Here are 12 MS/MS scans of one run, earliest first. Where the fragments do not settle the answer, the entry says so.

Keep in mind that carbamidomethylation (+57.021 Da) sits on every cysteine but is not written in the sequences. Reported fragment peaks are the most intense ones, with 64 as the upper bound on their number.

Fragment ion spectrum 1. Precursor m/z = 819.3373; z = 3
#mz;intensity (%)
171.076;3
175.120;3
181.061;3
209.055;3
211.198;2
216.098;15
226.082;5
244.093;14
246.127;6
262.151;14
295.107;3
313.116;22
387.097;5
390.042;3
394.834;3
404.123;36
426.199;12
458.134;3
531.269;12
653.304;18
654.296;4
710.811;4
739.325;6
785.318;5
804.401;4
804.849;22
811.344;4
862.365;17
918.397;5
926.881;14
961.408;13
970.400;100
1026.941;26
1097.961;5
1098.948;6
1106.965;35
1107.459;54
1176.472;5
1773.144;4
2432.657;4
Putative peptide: NECISEDMGDEDKEERQESR, very high
Labelled peaks:
175.120 y1
262.151 y2
804.401 y6
531.269 y8 2+
653.304 y10 2+
710.811 y11 2+
739.325 y12 2+
804.849 y13 2+
862.365 y14 2+
926.881 y15 2+
970.400 y16 2+
1026.941 y17 2+
1106.965 y18 2+
244.093 b2
404.123 b3
1097.961 y18-H2O 2+
226.082 b2-H2O
387.097 b3-NH3
216.098 a2
1107.459 y18 2+ iso1

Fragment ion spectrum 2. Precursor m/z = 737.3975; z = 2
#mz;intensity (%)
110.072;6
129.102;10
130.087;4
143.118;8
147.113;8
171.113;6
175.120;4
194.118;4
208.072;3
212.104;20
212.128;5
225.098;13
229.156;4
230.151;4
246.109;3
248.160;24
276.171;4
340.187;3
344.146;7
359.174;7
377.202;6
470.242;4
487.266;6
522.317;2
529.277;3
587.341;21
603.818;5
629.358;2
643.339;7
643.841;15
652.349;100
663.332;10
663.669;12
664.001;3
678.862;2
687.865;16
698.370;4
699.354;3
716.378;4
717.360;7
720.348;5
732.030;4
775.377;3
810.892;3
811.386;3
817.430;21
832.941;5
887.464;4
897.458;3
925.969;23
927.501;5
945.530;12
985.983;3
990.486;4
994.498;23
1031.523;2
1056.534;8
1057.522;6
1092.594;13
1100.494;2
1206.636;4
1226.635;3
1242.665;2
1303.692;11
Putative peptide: VAPNFKTEPIETK, high
Labelled peaks:
147.113 y1
248.160 y2
377.202 y3
587.341 y5
716.378 y6
817.430 y7
945.530 y8
1092.594 y9
1206.636 y10
603.818 y10 2+
1303.692 y11
652.349 y11 2+
687.865 y12 2+
171.113 b2
529.277 b5
887.464 b8
1226.635 b11
129.102 y1-H2O
130.087 y1-NH3
230.151 y2-H2O
698.370 y6-H2O
699.354 y6-NH3
643.339 y11-H2O 2+
643.841 y11-NH3 2+
678.862 y12-H2O 2+
143.118 a2
212.104 internal-PN
276.171 internal-FK
340.187 internal-EPI
359.174 internal-PNF
487.266 internal-PNFK
717.360 internal-PNFKTE

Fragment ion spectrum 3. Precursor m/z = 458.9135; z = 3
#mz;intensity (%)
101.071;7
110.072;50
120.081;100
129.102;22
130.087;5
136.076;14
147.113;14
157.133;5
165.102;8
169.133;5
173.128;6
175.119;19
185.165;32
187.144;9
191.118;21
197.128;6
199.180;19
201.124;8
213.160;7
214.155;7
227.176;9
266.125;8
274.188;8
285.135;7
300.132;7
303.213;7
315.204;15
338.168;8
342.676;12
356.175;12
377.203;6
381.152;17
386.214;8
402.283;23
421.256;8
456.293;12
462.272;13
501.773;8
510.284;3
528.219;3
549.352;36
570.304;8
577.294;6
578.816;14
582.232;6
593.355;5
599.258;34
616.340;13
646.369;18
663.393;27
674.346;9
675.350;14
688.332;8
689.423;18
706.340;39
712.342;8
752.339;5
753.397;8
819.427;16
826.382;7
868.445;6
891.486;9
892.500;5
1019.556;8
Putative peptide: AFHQDLNFVRK, very high
Labelled peaks:
147.113 y1
303.213 y2
402.283 y3
549.352 y4
663.393 y5
1019.556 y8
510.284 y8 2+
578.816 y9 2+
386.214 y9 3+
356.175 b3
599.258 b5
300.132 b5 2+
712.342 b6
826.382 b7
129.102 y1-H2O
130.087 y1-NH3
646.369 y5-NH3
501.773 y8-NH3 2+
570.304 y9-NH3 2+
582.232 b5-NH3
191.118 a2
266.125 internal-HQ
285.135 internal-FH
381.152 internal-HQD
528.219 internal-FHQD
101.071 immonium Q
110.072 immonium H
120.081 immonium F

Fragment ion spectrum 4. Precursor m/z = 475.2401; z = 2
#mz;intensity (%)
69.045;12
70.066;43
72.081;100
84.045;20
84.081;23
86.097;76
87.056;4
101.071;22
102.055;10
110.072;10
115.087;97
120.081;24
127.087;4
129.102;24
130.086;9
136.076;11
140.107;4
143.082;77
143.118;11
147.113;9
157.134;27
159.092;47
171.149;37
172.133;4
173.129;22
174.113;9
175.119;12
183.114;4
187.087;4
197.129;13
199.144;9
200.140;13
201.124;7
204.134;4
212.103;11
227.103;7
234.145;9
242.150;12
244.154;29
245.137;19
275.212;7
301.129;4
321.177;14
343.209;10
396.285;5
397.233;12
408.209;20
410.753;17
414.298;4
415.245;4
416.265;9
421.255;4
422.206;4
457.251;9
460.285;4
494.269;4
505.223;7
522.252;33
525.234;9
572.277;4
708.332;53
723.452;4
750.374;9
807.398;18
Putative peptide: [Carbamyl]-VVWNSSSK, very high
Labelled peaks:
147.113 y1
234.145 y2
321.177 y3
408.209 y4
522.252 y5
708.332 y6
807.398 y7
143.082 b1
242.150 b2
129.102 y1-H2O
130.086 y1-NH3
505.223 y5-NH3
115.087 a1
301.129 internal-WN
72.081 immonium V
84.081 immonium K-NH3
87.056 immonium N
159.092 immonium W

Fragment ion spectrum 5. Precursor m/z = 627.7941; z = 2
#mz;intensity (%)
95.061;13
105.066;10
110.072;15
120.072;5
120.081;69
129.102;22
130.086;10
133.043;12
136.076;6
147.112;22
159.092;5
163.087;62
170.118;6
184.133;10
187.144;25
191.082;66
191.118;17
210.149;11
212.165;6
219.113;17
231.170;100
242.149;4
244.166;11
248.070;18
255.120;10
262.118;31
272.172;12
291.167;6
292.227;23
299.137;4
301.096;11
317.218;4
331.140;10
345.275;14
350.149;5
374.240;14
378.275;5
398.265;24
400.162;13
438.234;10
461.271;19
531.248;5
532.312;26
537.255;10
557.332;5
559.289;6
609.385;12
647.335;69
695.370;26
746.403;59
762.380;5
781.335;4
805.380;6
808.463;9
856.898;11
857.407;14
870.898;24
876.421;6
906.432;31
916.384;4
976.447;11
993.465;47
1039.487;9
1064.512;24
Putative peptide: [Carbamyl]-FASCVDASGGLK, very high
Labelled peaks:
147.112 y1
317.218 y3
374.240 y4
461.271 y5
532.312 y6
647.335 y7
746.403 y8
906.432 y9
993.465 y10
1064.512 y11
191.082 b1
262.118 b2
129.102 y1-H2O
130.086 y1-NH3
976.447 y10-NH3
331.140 b3-H2O
163.087 a1
248.070 internal-SC
120.081 immonium F
133.043 immonium C(cam)

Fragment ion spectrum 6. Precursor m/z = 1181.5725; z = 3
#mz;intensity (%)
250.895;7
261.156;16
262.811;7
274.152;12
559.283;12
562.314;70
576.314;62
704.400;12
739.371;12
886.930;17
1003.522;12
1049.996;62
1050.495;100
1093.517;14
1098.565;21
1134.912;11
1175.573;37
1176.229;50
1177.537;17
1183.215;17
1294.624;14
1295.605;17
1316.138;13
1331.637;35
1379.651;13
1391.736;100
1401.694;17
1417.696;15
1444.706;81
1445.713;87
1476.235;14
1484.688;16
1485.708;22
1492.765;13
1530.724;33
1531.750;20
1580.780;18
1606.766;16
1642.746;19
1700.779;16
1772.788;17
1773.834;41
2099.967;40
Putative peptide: AANQVEETLHTHLPQTPETNFRDSSYPFANK, high
Labelled peaks:
261.156 y2
576.314 y5
739.371 y6
886.930 y15 2+
1049.996 y18 2+
1700.779 y29 2+
1093.517 b10
1331.637 b12
1444.706 b13
559.283 y5-NH3
1177.537 b11-NH3
1175.573 precursor-H2O 3+
1050.495 y18 2+ iso1
1445.713 b13 iso1

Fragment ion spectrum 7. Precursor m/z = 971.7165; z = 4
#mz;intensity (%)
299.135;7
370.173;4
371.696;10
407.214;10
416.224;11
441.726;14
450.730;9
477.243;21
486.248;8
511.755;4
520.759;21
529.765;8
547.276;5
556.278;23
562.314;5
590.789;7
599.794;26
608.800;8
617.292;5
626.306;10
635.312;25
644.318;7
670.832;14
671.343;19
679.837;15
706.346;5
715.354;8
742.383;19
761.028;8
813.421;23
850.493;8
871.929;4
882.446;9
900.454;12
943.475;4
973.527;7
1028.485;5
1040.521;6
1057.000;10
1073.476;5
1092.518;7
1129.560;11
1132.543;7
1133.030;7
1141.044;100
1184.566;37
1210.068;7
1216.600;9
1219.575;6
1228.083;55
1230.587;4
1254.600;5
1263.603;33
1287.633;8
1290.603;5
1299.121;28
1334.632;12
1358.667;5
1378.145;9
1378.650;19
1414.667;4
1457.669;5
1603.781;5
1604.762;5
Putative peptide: RSTAPSAAASASASAAASSPAGGGAEALELLEHCGVCRER, high
Labelled peaks:
1073.476 y8
1028.485 y18 2+
1057.000 y19 2+
1092.518 y20 2+
1141.044 y21 2+
761.028 y21 3+
1184.566 y22 2+
1228.083 y23 2+
1263.603 y24 2+
1299.121 y25 2+
1334.632 y26 2+
1378.145 y27 2+
416.224 b4
671.343 b7
742.383 b8
371.696 b8 2+
813.421 b9
407.214 b9 2+
900.454 b10
450.730 b10 2+
486.248 b11 2+
529.765 b12 2+
1129.560 b13
1216.600 b14
608.800 b14 2+
1287.633 b15
644.318 b15 2+
1358.667 b16
679.837 b16 2+
715.354 b17 2+
1603.781 b19
1132.543 y21-NH3 2+
1254.600 y24-H2O 2+
1290.603 y25-NH3 2+
882.446 b10-H2O
441.726 b10-H2O 2+
477.243 b11-H2O 2+
1040.521 b12-H2O
520.759 b12-H2O 2+
556.278 b13-H2O 2+
599.794 b14-H2O 2+
635.312 b15-H2O 2+
670.832 b16-H2O 2+
706.346 b17-H2O 2+
1219.575 b29-H2O 2+
1378.650 y27 2+ iso1

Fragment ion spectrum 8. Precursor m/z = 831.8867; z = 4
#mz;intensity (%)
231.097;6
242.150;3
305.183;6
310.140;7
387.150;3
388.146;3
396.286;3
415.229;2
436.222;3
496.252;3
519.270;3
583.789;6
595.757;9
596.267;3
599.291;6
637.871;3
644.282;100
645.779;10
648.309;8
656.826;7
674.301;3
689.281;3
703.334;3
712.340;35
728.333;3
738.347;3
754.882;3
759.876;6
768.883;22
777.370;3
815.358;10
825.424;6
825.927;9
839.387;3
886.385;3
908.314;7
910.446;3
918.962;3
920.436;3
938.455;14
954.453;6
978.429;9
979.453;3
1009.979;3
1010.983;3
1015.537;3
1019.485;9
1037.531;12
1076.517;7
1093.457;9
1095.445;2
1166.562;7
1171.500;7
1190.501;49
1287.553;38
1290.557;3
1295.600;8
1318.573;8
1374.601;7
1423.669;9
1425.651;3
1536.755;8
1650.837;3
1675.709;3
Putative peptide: KDIDHETVVEEQIIGENSPPDYSEYMTGK as its M+1 isotope, low; or KDIDHETVVEEQIIGEN[Deamidated]SPPDYSEYMTGK, low
Labelled peaks under the best match:
305.183 y3
436.222 y4
599.291 y5
728.333 y6
815.358 y7
978.429 y8
1093.457 y9
1190.501 y10
595.757 y10 2+
1287.553 y11
644.282 y11 2+
1374.601 y12
738.347 b6
839.387 b7
938.455 b8
1037.531 b9
519.270 b9 2+
1166.562 b10
583.789 b10 2+
1295.600 b11
648.309 b11 2+
1423.669 b12
712.340 b12 2+
1536.755 b13
768.883 b13 2+
825.424 b14 2+
920.436 b8-H2O
703.334 b12-H2O 2+
759.876 b13-H2O 2+
1009.979 b18-H2O 2+
231.097 internal-ET
242.150 internal-QI
310.140 internal-PPD
387.150 internal-EEQ
388.146 internal-GENS
689.281 internal-PPDYSE
825.927 b14 2+ iso1

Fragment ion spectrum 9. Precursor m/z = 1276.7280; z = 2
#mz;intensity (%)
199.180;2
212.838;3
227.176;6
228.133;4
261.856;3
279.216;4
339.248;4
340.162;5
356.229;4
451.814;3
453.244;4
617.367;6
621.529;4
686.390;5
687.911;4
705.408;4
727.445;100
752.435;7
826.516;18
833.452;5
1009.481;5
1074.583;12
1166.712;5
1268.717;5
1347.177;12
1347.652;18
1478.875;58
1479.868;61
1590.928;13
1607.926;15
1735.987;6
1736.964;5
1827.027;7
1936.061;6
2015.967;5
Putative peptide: IIINYSLEQPSQLQVVPQNLKK, high
Labelled peaks:
727.445 y6
826.516 y7
1166.712 y10
1478.875 y13
1735.987 y15
227.176 b2
617.367 b5
1074.583 b9
686.390 b6-H2O
199.180 a2
228.133 internal-IN
340.162 internal-PQN
356.229 internal-NLK
453.244 internal-PQNL
1479.868 y13 iso1

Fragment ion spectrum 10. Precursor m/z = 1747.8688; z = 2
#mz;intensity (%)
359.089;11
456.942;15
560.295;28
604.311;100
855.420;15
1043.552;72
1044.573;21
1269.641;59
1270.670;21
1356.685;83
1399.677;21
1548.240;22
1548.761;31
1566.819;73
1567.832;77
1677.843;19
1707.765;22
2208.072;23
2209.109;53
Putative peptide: AMPVPTTPEFQSPVTTDQPISPEPITQPSCIK as its M+1 isotope, low; or AMPVPTTPEFQSPVTTDQ[Deamidated]PISPEPITQPSCIK, very low
Labelled peaks under the best match:
604.311 y5
1043.552 y9
1269.641 y11
1356.685 y12
1566.819 y14
1548.240 y28 2+
1677.843 y15-NH3
2208.072 b21-NH3
1567.832 y14 iso1

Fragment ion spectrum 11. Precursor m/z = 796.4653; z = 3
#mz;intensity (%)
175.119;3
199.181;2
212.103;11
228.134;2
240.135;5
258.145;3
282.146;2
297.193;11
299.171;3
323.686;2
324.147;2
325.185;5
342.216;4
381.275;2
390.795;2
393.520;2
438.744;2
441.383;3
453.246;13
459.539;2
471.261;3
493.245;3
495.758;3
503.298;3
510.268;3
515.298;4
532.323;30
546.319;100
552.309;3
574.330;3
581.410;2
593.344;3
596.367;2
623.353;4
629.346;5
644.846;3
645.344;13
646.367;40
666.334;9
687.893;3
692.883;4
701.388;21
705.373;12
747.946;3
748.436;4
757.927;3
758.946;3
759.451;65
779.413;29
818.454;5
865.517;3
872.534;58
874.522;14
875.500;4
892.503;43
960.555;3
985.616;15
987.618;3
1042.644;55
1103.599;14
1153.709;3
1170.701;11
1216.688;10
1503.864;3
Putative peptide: IWHTQLLPGGLQGLILNPIFR as its M+1 isotope, high
Labelled peaks:
175.119 y1
532.323 y4
646.367 y5
323.686 y5 2+
759.451 y6
872.534 y7
985.616 y8
1042.644 y9
1170.701 y10
747.946 y14 2+
666.334 b5
779.413 b6
892.503 b7
1103.599 b10
552.309 b10 2+
1216.688 b11
701.388 b13 2+
757.927 b14 2+
515.298 y4-NH3
629.346 y5-NH3
692.883 b13-NH3 2+
212.103 internal-NP
228.134 internal-LN
299.171 internal-GLQ
324.147 internal-WH
325.185 internal-LNP
453.246 internal-PGGLQ
510.268 internal-PGGLQG

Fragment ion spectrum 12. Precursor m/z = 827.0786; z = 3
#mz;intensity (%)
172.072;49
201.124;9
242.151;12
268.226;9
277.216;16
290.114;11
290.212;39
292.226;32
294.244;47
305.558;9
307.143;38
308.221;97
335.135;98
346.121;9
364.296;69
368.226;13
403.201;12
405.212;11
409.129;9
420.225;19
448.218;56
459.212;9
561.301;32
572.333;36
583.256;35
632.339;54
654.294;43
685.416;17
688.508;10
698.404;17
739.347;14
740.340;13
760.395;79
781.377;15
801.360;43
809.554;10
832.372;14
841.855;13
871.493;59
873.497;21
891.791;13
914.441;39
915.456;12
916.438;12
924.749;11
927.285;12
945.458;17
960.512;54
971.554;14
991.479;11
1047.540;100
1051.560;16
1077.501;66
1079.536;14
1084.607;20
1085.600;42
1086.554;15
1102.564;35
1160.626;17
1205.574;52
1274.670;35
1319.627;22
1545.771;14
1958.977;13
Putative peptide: LSEEIMEIMQNLSSIQALEGSR as its M+1 isotope, high
Labelled peaks:
448.218 y4
561.301 y5
632.339 y6
760.395 y7
960.512 y9
1047.540 y10
1160.626 y11
1274.670 y12
201.124 b2
459.212 b4
832.372 b7
945.458 b8

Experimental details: Derived from Homo sapiens. Recorded for this sample: strain: U2OS; treatment: hydroxyurea; time: 24 h; extract: His10-SUMO-2 conjugate purification (denaturing). Peptides were produced with trypsin as the protease. Fragmentation = HCD.